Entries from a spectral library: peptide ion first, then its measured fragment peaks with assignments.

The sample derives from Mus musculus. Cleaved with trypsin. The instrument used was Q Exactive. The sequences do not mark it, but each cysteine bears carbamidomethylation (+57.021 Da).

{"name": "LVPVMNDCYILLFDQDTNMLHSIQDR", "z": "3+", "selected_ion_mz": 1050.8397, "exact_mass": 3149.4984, "mz": [120.080, 136.075, 165.450, 169.133, 175.119, 185.164, 197.128, 204.087, 213.160, 216.098, 225.308, 227.174, 276.065, 279.133, 285.386, 310.209, 324.102, 328.169, 361.114, 418.203, 437.185, 439.125, 442.209, 462.163, 531.287, 552.208, 557.237, 607.800, 618.319, 720.831, 755.377, 786.858, 860.399, 868.458, 916.926, 973.473, 993.419, 1106.496, 1214.593, 1329.620, 1371.612, 1457.675, 1572.698, 1719.778, 1832.854], "intensity": [150, 200, 37, 999, 377, 624, 769, 50, 168, 38, 35, 67, 51, 51, 36, 61, 62, 267, 65, 291, 169, 50, 173, 62, 223, 62, 319, 94, 899, 165, 898, 121, 330, 511, 315, 410, 264, 253, 533, 239, 288, 361, 330, 727, 414], "ann": ["immonium F", "immonium Y", "", "internal VP-CO", "y1", "a2", "internal VP", "", "b2", "internal TN", "", "internal IL", "internal DC", "", "", "b3", "internal CY", "internal PVM", "internal MND", "y3", "internal CYI", "internal DCY", "internal PVMN", "internal DTNM", "y4", "internal DCYI", "internal PVMND", "y10 2+", "y5", "y12-NH3 2+", "y6", "y13 2+", "y14 2+", "y7", "y15 2+", "y16 2+", "", "", "y10", "y11", "y22 2+", "y12", "y13", "y14", "y15"]}
Match confidence: confident

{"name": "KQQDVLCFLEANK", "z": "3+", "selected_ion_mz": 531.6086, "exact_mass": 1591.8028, "mz": [120.081, 127.086, 129.102, 130.074, 132.080, 133.044, 136.075, 143.118, 146.060, 147.113, 155.081, 157.133, 159.092, 165.102, 166.983, 167.081, 170.060, 171.111, 173.128, 175.119, 181.062, 183.147, 185.129, 187.123, 197.129, 199.180, 201.122, 209.092, 210.025, 212.102, 213.160, 215.138, 217.099, 226.119, 228.133, 233.165, 243.133, 261.157, 268.166, 274.122, 276.166, 280.111, 288.203, 300.160, 308.106, 325.186, 332.191, 337.161, 343.161, 421.188, 426.194, 430.716, 443.225, 461.234, 471.293, 482.236, 500.244, 574.318, 599.315, 691.375, 712.396, 721.389, 877.460, 881.415], "intensity": [999, 28, 505, 271, 126, 371, 224, 37, 28, 260, 35, 269, 542, 34, 32, 29, 119, 71, 172, 225, 33, 118, 228, 261, 30, 155, 147, 43, 50, 113, 43, 130, 38, 137, 34, 153, 118, 334, 43, 46, 117, 130, 133, 43, 120, 101, 237, 35, 47, 109, 69, 257, 148, 316, 538, 54, 211, 370, 518, 413, 158, 325, 248, 221], "ann": ["b2-H2O 2+", "", "y1-H2O", "", "", "immonium C(cam)", "", "", "", "y1", "", "", "", "", "", "", "", "", "", "", "", "", "", "", "", "", "", "", "", "", "", "", "", "", "", "", "", "y2", "", "", "", "", "", "b5 2+", "", "", "y3", "", "internal QDV", "internal LCF", "", "", "y4-H2O", "y4", "", "b4-H2O", "b4", "y5", "b5", "", "b6", "y6", "", "y7"]}
Match confidence: confident

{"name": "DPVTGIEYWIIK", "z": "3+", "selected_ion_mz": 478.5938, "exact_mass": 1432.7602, "mz": [120.080, 129.101, 130.081, 132.081, 133.086, 136.075, 147.112, 149.205, 159.091, 169.133, 170.060, 173.128, 181.034, 185.091, 187.086, 197.128, 199.180, 213.087, 227.175, 242.185, 247.107, 254.149, 258.143, 260.196, 265.117, 271.669, 272.174, 279.134, 280.164, 284.123, 294.144, 300.171, 312.155, 319.844, 322.155, 350.147, 355.195, 373.280, 380.214, 381.335, 395.191, 413.199, 452.212, 461.180, 463.238, 470.223, 484.796, 495.833, 559.359, 565.296, 583.307, 614.350, 722.425, 728.435, 792.668, 851.464], "intensity": [283, 463, 431, 71, 296, 999, 713, 48, 980, 415, 59, 57, 50, 59, 110, 220, 809, 130, 586, 90, 63, 73, 70, 741, 82, 91, 309, 149, 69, 138, 372, 139, 343, 68, 96, 736, 74, 468, 76, 65, 122, 57, 729, 263, 196, 619, 66, 72, 574, 67, 288, 544, 440, 260, 133, 193], "ann": ["", "y1-H2O", "", "", "", "immonium Y", "y1", "", "immonium W", "internal PV-CO", "", "", "", "a2", "", "internal PV", "internal II-CO", "b2", "internal II", "y2-H2O", "", "", "internal VTG", "y2", "", "y4-NH3 2+", "internal WI-CO", "", "", "", "b3-H2O", "internal WI", "b3", "", "internal YW-CO", "internal YW", "internal PVTG", "y3", "", "", "b4-H2O", "b4", "b5-H2O", "", "", "b5", "", "", "y4", "b6-H2O", "b6", "", "y5", "", "", "y6"]}
Match confidence: confident

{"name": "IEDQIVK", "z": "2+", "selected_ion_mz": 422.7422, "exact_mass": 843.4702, "mz": [120.080, 129.102, 130.085, 136.076, 141.102, 147.113, 150.542, 157.133, 159.091, 169.060, 175.119, 183.148, 185.165, 187.108, 192.999, 197.128, 199.179, 201.123, 207.112, 211.144, 215.139, 227.067, 228.170, 240.134, 244.092, 244.167, 246.180, 248.161, 258.143, 355.123, 357.178, 359.263, 373.134, 373.251, 386.198, 400.252, 402.199, 419.222, 440.215, 450.247, 458.224, 468.207, 470.302, 486.219, 487.323, 602.350, 617.376, 713.388, 731.390], "intensity": [170, 999, 276, 321, 27, 457, 25, 33, 66, 37, 179, 59, 43, 45, 40, 30, 37, 65, 71, 50, 421, 67, 40, 41, 582, 42, 254, 35, 51, 315, 231, 108, 380, 33, 37, 38, 35, 36, 76, 54, 58, 54, 80, 208, 187, 455, 242, 131, 665], "ann": ["", "y1-H2O", "y1-NH3", "", "", "y1", "", "", "", "", "", "", "", "", "", "", "", "", "", "", "a2", "", "y2-H2O", "", "internal DQ", "y4 2+", "y2", "", "", "internal EDQ-H2O", "internal DQI", "y3", "internal EDQ", "", "", "", "", "", "", "", "a4", "b4-H2O", "y4-NH3", "b4", "y4", "y5", "", "y6-H2O", "y6"]}
Match confidence: confident

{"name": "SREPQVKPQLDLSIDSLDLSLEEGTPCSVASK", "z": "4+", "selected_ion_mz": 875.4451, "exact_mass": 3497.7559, "mz": [120.081, 129.102, 130.081, 136.075, 143.118, 147.113, 155.118, 157.133, 159.089, 169.096, 171.112, 173.128, 175.119, 183.112, 185.165, 199.108, 201.123, 210.025, 213.086, 226.118, 229.119, 234.145, 240.133, 241.083, 243.134, 248.161, 254.150, 258.144, 268.129, 270.144, 272.161, 276.133, 279.134, 282.181, 288.156, 294.150, 296.196, 298.139, 305.181, 316.151, 325.225, 339.202, 343.163, 343.233, 353.219, 362.200, 373.184, 374.685, 381.178, 383.228, 392.214, 399.147, 404.252, 419.225, 422.239, 426.178, 431.179, 436.253, 440.250, 442.226, 444.188, 454.229, 458.258, 463.199, 482.298, 491.283, 535.322, 553.334, 639.845, 669.367, 674.327, 697.362, 718.912, 730.898, 739.901, 748.364, 761.359, 796.447, 821.385, 825.455, 849.412, 853.957, 888.467, 897.478, 906.432, 954.015, 978.934, 987.943, 996.449, 1011.527, 1017.469, 1035.480, 1102.582, 1111.075, 1164.509, 1278.667], "intensity": [99, 127, 83, 177, 80, 158, 31, 18, 161, 23, 184, 191, 30, 77, 19, 25, 280, 25, 35, 70, 105, 88, 184, 34, 100, 73, 25, 147, 20, 95, 19, 22, 37, 78, 24, 21, 23, 131, 142, 77, 39, 25, 66, 27, 111, 21, 36, 145, 20, 40, 28, 19, 22, 146, 286, 28, 27, 24, 128, 36, 22, 43, 24, 22, 77, 88, 81, 47, 79, 72, 130, 246, 154, 167, 139, 577, 509, 128, 160, 221, 115, 388, 418, 299, 346, 77, 87, 127, 331, 999, 96, 190, 449, 124, 185, 63], "ann": ["", "y1-H2O", "", "", "internal VA-CO", "y1", "", "", "", "", "internal VA", "internal LS-CO", "", "internal LS-H2O", "", "internal TP", "internal LS", "", "", "internal PQ", "internal LD", "y2", "internal SVA-H2O", "", "internal LE", "", "", "internal SVA", "", "", "", "", "", "", "y3-NH3", "", "", "internal DLS-H2O", "y3", "internal DLS", "internal VKP", "internal PQL", "", "", "", "", "b3", "y7 2+", "", "", "", "", "y4", "", "", "", "internal DSLD", "", "", "", "internal PCSV", "internal EPQV", "", "", "", "y5", "", "", "b11 2+", "a6", "", "b6", "", "b13-H2O 2+", "b13 2+", "y7", "", "b14 2+", "", "b7", "y8", "b15 2+", "b16-H2O 2+", "b16 2+", "y9", "b17 2+", "", "", "", "b18 2+", "y10-H2O", "y10", "b20-H2O 2+", "", "y11", "b11"]}
Match confidence: confident

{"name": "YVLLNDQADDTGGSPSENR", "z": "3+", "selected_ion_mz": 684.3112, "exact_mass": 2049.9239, "mz": [120.081, 127.086, 129.102, 130.084, 133.042, 136.075, 143.118, 144.064, 147.112, 155.081, 159.106, 160.042, 167.019, 169.133, 171.148, 173.128, 175.119, 176.020, 178.053, 183.112, 185.091, 185.164, 187.107, 189.087, 197.128, 199.144, 202.081, 209.140, 210.023, 211.008, 212.103, 213.159, 217.137, 224.102, 226.117, 227.175, 228.133, 235.143, 244.164, 245.131, 260.197, 263.138, 268.166, 272.170, 289.162, 297.156, 301.648, 311.167, 313.185, 331.199, 336.159, 350.216, 358.135, 359.027, 359.186, 376.223, 418.204, 428.250, 429.089, 456.231, 456.285, 505.234, 531.256, 536.300, 553.346, 578.310, 579.779, 602.286, 633.360, 697.384, 734.324, 746.339, 747.401, 761.381, 803.359, 849.348, 904.407, 962.428, 1019.458], "intensity": [197, 252, 365, 106, 38, 569, 60, 37, 207, 132, 111, 39, 148, 416, 470, 157, 230, 34, 594, 32, 60, 140, 49, 48, 159, 231, 47, 30, 432, 318, 74, 77, 251, 72, 49, 65, 36, 632, 134, 71, 139, 595, 35, 38, 268, 49, 340, 48, 75, 56, 42, 45, 83, 148, 38, 251, 40, 63, 55, 226, 164, 253, 67, 56, 84, 66, 552, 999, 289, 86, 90, 334, 597, 207, 516, 249, 164, 473, 184], "ann": ["", "", "", "", "", "immonium Y", "", "", "", "", "", "", "", "", "", "", "y1", "", "", "", "", "", "", "", "", "", "internal GGS", "", "", "", "", "", "", "", "", "", "", "a2", "", "b2-H2O", "", "b2", "", "", "y2", "", "y5 2+", "", "", "", "y6-H2O 2+", "", "internal NDQ", "", "", "b3", "y3", "", "", "", "", "y4", "", "", "", "", "", "y5", "", "", "", "y7", "", "", "y8", "", "y9", "", ""]}
Match confidence: probable